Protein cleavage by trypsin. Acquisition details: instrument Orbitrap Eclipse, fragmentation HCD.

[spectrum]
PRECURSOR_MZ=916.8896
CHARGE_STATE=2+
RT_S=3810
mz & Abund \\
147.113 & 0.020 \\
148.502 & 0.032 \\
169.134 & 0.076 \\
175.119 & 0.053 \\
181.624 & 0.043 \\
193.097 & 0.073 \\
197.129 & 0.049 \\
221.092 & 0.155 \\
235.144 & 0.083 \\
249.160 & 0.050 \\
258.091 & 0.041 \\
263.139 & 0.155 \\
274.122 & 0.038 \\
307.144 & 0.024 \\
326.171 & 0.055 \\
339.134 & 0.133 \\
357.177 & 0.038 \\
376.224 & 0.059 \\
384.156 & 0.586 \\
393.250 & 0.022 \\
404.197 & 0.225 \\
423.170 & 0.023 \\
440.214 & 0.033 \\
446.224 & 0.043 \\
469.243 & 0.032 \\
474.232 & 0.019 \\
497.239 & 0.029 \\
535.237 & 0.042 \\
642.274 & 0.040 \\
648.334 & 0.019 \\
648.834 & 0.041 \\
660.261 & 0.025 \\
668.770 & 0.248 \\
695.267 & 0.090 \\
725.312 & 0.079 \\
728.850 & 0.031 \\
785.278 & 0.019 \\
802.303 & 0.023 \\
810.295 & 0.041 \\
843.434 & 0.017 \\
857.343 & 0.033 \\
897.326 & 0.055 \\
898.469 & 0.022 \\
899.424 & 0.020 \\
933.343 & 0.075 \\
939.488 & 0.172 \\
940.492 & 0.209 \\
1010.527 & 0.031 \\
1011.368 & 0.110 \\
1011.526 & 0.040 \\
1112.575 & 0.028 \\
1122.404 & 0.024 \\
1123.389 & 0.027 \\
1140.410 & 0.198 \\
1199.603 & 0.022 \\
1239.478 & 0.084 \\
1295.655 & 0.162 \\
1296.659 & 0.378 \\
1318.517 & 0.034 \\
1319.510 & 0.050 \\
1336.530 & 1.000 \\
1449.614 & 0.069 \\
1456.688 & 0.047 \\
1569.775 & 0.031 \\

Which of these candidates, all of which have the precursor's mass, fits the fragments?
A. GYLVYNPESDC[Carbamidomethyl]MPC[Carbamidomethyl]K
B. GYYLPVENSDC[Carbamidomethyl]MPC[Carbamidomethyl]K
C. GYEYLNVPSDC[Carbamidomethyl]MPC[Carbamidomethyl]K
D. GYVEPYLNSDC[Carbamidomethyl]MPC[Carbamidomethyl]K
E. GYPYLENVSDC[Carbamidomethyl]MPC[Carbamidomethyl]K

Best fit: B
Matched b and y ions per candidate: 8 for A, 17 for B, 8 for C, 9 for D and 9 for E.

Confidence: confident, 99%
Fragment ions:
147.113 y1
169.134 int. PV-CO
193.097 a2
197.129 int. PV
221.092 b2
258.091 int. PC[Carbamidomethyl]
307.144 y2
326.171 int. PVE
384.156 b3
404.197 y3
440.214 int. PVEN
469.243 a4
497.239 b4
535.237 y4
642.274 int. PVENSD
660.261 y11-NH3 2+
668.770 y11 2+
695.267 y5
725.312 y12 2+
810.295 y6
897.326 y7
1011.368 y8
1122.404 y9-H2O
1123.389 y9-NH3
1140.410 y9
1239.478 y10
1318.517 y11-H2O
1319.510 y11-NH3
1336.530 y11
1449.614 y12
Probable co-eluting peptide: YVLC[Carbamidomethyl]PSTAPGPTLSPDR [z=2] - y1 175.119, b2 263.139, b3 376.224, y4 474.232, y9 939.488, y10 1010.527, y13 1295.655